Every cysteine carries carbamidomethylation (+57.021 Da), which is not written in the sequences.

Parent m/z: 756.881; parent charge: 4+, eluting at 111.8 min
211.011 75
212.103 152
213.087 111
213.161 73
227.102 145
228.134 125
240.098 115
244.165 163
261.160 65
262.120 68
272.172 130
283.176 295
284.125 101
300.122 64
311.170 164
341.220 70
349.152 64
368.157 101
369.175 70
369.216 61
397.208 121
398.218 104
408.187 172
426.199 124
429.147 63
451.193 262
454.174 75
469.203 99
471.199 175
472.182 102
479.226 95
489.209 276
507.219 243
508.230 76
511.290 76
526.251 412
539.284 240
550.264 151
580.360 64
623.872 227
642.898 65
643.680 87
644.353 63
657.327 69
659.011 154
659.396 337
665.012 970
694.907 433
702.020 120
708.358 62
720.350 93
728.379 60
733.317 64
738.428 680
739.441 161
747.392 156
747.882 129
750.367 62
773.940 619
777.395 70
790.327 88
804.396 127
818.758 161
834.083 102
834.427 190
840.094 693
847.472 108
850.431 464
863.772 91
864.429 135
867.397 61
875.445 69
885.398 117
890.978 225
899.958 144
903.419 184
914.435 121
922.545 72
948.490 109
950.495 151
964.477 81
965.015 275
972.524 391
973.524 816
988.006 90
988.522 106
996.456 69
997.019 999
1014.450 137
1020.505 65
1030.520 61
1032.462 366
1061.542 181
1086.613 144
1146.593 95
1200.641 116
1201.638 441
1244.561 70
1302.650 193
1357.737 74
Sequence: GFGSSAPEGLEPDSM[+15.9949]ASAASALHLLSPRPR, probability 0.99
Explained intensity: 50% | Cleavages seen: 18 of 29 | Protein: Enhancer of mRNA-decapping protein 4 (EDC4, Q6P2E9) | Taxon: Homo sapiens | Order taken from the database: G1-G3, P7-E8, A21-R28, P29-R30
Peak labels: 213.087 [PD internal], 227.102 [PE internal], 262.120 [b3], 272.172 [y2], 284.125 [PEG internal], 349.152 [b4], 397.208 [PEGL internal], 479.226 [a6], 489.209 [b6-H2O], 507.219 [b6], 526.251 [PEGLE internal], 580.360 [y10++], 623.872 [y11++], 659.396 [y12++], 665.012 [y19+++], 694.907 [y13++], 733.317 [b8], 738.428 [y14++], 773.940 [y15++], 790.327 [b9], 840.094 [y24+++], 847.472 [y16++], 863.772 [y25+++], 885.398 [b10-H2O], 890.978 [y17++], 903.419 [b10], 948.490 [y18++], 965.015 [y19-CH4SO++], 988.006 [y19-H2O++], 997.019 [y19++], 1014.450 [b11-H2O], 1032.462 [b11], 1061.542 [y20++], 1146.593 [y22++], 1244.561 [b13]

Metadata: Sampled organism(s): Homo sapiens. The sample: material: glioblastoma cell line cells. Frag. method: HCD.